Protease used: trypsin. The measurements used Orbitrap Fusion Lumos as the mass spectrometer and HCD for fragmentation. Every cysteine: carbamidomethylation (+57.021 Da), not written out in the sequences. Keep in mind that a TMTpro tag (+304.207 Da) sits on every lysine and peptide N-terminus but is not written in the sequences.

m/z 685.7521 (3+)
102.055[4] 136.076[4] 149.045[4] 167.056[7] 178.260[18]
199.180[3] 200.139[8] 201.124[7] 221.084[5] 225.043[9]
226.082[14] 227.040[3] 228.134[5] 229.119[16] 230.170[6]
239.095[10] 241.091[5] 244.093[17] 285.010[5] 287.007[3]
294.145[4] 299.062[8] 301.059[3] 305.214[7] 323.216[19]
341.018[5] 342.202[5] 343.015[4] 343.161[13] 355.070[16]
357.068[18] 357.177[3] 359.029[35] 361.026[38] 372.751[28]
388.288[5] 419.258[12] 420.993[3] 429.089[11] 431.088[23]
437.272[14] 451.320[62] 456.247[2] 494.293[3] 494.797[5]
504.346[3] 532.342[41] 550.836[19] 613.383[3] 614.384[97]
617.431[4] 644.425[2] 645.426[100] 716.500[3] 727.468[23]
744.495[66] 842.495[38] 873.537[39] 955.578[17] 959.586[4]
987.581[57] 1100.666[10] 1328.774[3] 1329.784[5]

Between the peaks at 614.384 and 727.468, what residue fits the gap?
Peak-to-peak difference 113.084; matches leucine or isoleucine (L/I), residue mass 113.084.

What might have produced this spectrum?
NLLVENIIDIYK
Confidence: secure

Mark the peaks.
b3 645.426
y2 614.384
b4 744.495
y1 451.320
b6 987.581
b2 532.342
b5 873.537
y4 842.495
y3 727.468
internal EN 244.093
y5 955.578
internal VE 229.119
internal EN-H2O 226.082
internal VEN 343.161
b1 419.258
b7 1100.666
internal NI-CO 200.139
internal VE-CO 201.124
tag ion 305.214
b9 isotope 1329.784
internal NI 228.134
internal LVE 342.202
Imm-E 102.055
Imm-Y 136.076
a6 959.586
a3 617.431
b9 1328.774
a2 504.346
internal ENI 357.177
a4 716.500
internal LVEN 456.247

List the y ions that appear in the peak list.
y1, y2, y3, y4 and y5.

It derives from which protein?
Tripartite motif-containing protein 54 (Trim54, Q9ERP3), residues 98 to 109; the same sequence is also encoded elsewhere (other genes: 2).